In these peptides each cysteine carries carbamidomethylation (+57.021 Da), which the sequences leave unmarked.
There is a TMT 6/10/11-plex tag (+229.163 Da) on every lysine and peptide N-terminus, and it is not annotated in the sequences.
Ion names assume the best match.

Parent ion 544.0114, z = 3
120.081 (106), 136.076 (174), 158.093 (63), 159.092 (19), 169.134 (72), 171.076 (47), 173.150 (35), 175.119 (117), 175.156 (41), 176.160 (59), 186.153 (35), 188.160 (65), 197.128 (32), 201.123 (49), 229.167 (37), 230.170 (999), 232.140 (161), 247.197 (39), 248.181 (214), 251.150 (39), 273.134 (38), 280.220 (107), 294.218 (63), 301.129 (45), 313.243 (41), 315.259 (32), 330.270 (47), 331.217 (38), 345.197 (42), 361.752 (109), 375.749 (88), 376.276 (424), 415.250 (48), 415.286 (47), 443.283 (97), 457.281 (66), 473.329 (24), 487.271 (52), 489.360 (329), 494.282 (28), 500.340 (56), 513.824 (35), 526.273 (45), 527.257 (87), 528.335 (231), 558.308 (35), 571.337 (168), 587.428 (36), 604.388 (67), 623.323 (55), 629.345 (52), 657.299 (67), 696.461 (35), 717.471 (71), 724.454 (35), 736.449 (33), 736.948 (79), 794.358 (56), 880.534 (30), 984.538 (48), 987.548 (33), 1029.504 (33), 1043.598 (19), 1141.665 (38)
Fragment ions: 136.08 immonium Y, 230.17 tag ion, 294.22 b1++, 375.75 b2++, 376.28 y1, 457.28 b3++, 489.36 y2, 513.82 b4++, 571.34 b5++, 587.43 b1, 604.39 y3, 717.47 y4, 880.53 y5, 1043.60 y6, 1141.67 b5
Proposed sequence: KYYLDLK
Match confidence: secure, 99%
Runners-up: n/a
Formula: C70[13C]12H131N12[15N]3O18
Error: +0.8 ppm
Share of listed intensity explained: 46%
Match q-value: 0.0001
Measured neutral mass: 1629.012 Da
Order taken from the database: none

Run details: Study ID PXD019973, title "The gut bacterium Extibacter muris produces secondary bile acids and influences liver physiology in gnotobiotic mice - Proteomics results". Origin (species): Mus musculus. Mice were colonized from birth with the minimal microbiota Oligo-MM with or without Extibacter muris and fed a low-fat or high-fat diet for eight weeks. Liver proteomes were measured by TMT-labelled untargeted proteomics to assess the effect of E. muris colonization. Conditions of this sample: material: liver. The protease used was trypsin. For these measurements the instrument was Q Exactive HF.